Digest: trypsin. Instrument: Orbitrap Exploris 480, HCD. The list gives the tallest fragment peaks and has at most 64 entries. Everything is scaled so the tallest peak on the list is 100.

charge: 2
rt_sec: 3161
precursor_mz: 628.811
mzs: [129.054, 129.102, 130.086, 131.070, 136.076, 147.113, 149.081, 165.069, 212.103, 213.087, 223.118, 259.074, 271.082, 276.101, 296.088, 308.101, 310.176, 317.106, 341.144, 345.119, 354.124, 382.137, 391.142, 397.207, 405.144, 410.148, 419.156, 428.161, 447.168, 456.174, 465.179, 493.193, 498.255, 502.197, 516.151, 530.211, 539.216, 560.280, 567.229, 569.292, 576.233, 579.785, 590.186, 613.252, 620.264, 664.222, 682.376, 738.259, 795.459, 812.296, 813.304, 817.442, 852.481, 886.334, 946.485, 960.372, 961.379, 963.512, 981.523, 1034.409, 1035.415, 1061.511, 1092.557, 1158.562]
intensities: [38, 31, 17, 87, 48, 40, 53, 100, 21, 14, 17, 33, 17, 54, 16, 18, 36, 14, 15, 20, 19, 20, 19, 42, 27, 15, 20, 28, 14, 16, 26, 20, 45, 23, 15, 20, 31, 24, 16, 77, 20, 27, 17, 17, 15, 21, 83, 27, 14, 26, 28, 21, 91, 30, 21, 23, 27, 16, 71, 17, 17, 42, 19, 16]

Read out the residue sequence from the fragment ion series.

The precursor appears at m/z 628.811 with charge 2+; its neutral mass is 1255.607 Da.

From a start of water plus a proton (19.018), the y ions read from the C-terminal end:
y1 147.113: +128.095 = K
y2 310.176: +163.063 = Y
y3 397.207: +87.031 = S
y4 498.255: +101.048 = T
y5 569.292: +71.037 = A
y6 682.376: +113.084 = L/I
y7 795.459: +113.083 = L/I
y8 852.481: +57.022 = G
y9 981.523: +129.042 = E
End of the y ladder to MH+: 275.09 = maybe M(+15.99) + Q; order not shown

b series from the N-terminal end, starting value H+ (1.007):
b2 276.101: +275.094 = maybe M(+15.99) + Q; order not shown
b3 405.144: +129.043 = E

These steps get as far as <275.094>EGLLATSYK, leaving the gaps open. Any L could be I.

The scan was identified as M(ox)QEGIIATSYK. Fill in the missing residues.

The gap of 275.094 is M(ox)Q, calculated 275.094.
Its calculated mass is 1255.612 Da, and the precursor gives 1255.607.

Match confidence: 0.99
Fragment matches: 147.113 y1 | 310.176 y2 | 397.207 y3 | 498.255 y4 | 569.292 y5 | 682.376 y6 | 795.459 y7 | 852.481 y8 | 981.523 y9 | 276.101 b2 | 405.144 b3 | 129.102 y1-H2O | 130.086 y1-NH3 | 963.512 y9-H2O | 1092.557 y10-NH3 | 212.103 b2-CH4SO | 259.074 b2-NH3 | 341.144 b3-CH4SO | 136.076 imm. Y